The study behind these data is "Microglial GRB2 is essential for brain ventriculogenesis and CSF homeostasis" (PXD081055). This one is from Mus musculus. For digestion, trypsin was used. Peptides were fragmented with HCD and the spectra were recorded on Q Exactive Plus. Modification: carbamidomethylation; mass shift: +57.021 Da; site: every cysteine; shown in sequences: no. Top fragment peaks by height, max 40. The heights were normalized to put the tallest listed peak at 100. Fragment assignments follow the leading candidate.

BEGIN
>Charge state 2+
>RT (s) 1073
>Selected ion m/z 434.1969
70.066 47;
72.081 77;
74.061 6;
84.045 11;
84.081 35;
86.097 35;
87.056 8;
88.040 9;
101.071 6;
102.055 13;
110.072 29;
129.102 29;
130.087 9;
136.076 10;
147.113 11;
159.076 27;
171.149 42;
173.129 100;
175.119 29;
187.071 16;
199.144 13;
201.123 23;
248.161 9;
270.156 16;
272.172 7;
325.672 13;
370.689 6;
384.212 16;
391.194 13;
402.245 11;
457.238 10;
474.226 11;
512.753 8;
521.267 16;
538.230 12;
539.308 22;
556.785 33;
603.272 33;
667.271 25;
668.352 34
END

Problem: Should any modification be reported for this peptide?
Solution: Yes, as follows: oxidation on M4.

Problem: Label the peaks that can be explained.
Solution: y1 +R (175.119); y3 +SE (391.194); y4 +M[Oxidation] (538.230); y5 +E (667.271); b2 +SL (201.123); y5-CH4SO (603.272); a2 (173.129); imm(E-H2O) (84.045); imm(L/I) (86.097); imm(E) (102.055)

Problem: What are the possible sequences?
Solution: {"SLEM[Oxidation]SER": "99%"}

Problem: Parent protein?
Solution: cAMP-dependent protein kinase type II-alpha regulatory subunit (Prkar2a, P12367), residues 261 to 267.

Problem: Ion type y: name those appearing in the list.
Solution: y1, y3, y4 and y5.

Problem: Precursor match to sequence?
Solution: The m/z should be 434.1975 in theory, so the error is -1.3 ppm.

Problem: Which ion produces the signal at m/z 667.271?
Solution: The peak at m/z 667.271 comes from y5, that is, the last 5 residues (EMSER), charge 1+.